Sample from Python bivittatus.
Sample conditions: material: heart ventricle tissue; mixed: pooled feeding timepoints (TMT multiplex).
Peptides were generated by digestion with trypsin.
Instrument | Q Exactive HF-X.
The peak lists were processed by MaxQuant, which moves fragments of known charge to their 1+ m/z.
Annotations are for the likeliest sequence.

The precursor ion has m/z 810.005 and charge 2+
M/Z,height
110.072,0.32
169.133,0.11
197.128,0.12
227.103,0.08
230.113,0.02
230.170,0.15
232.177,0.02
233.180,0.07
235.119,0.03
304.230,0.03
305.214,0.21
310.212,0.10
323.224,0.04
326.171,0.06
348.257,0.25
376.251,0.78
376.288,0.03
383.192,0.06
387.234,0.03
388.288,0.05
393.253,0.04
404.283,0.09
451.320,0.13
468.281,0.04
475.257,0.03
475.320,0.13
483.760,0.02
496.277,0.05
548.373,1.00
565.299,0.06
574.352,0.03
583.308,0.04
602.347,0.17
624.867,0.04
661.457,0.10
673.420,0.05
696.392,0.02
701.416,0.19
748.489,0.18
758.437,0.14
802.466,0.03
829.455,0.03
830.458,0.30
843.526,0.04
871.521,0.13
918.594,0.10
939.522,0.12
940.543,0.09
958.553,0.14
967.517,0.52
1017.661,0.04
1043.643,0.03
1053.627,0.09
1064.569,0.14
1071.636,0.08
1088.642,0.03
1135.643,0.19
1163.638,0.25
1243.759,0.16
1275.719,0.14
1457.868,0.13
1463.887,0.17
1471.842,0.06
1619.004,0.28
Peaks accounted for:
451.32 → y1 +K[TMTpro]
548.37 → y2 +P
661.46 → y3 +L
748.49 → y4 +S
918.59 → y6 +GI
1017.66 → y7 +V
1243.76 → y9 +PE
376.25 → b1 +[TMTpro]-A
602.35 → b3 +PE
701.42 → b4 +V
758.44 → b5 +G
871.52 → b6 +I
958.55 → b7 +S
1071.64 → b8 +L
940.54 → b7-H2O
1053.63 → b8-H2O
348.26 → a1
574.35 → a3
673.42 → a4
843.53 → a6
1043.64 → a8
1619.00 → parent
227.10 → int(PE)
326.17 → int(PEV)
383.19 → int(PEVG)
496.28 → int(PEVGI)
583.31 → int(PEVGIS)
305.21 → whole tag
Suggested sequence: [TMTpro]-APEVGISLPK[TMTpro]
How sure: almost certain, 99%
Calculated monoisotopic mass: 1617.9951 Da; Intensity explained: 56%; Backbone bonds with an ion: 8 of 9; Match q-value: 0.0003; Source protein: Protein AHNAK2 isoform X1 (AHNAK2, A0A9F5IB33); Position in protein: 2741-2750; Neutral mass: 1617.995 Da; Residues the ladder does not order: P2-E3